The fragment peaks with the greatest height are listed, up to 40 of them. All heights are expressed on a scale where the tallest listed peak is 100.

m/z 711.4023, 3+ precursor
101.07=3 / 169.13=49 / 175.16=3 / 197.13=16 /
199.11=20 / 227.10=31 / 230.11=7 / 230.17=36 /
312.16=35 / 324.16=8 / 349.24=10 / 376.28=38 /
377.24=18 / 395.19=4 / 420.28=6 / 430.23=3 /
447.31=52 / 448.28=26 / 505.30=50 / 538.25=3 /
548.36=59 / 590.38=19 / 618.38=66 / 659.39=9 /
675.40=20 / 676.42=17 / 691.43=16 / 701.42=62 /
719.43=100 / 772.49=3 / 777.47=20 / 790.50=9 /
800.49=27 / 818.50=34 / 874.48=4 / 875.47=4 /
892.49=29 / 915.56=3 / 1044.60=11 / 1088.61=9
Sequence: [+229.1629]-FAGLTVPEPVDTQTAK[+229.1629] - 99%
Chemical formula: C91[13C]8H160N20[15N]2O29; Calculated monoisotopic mass: 2131.1931 Da; Precursor mass error: -3.7 ppm; Explained intensity: 96%; Cleavages seen: 14 of 15; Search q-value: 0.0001; Species: Danio rerio; Order not fixed by the main ion series: P9-V10
Peak identities: 719.43: b5, 618.38: b4, 701.42: b5-H2O, 548.36: y3, 447.31: y2, 505.30: b3, 169.13: int(VP-CO), 376.28: y1, 230.17: whole tag, 312.16: int(PVD), 818.50: b6, 227.10: int(PE), 892.49: y6, 800.49: b6-H2O, 448.28: b2, 199.11: int(PE-CO), 777.47: y5, 590.38: a4, 377.24: b1, 676.42: y4, 691.43: a5, 197.13: int(VP), 1044.60: b8, 349.24: a1, 790.50: a6, 659.39: y4-NH3, 1088.61: y8, 324.16: int(PEP), 230.11: int(TQ), 420.28: a2, 875.47: y6-NH3, 874.48: y6-H2O, 538.25: int(PEPVD), 101.07: immonium Q, 915.56: b7

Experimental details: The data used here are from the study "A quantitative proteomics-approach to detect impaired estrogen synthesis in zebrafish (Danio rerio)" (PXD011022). Organism: Danio rerio. Digest: trypsin. The mass spectrometer used for acquisition was Q Exactive.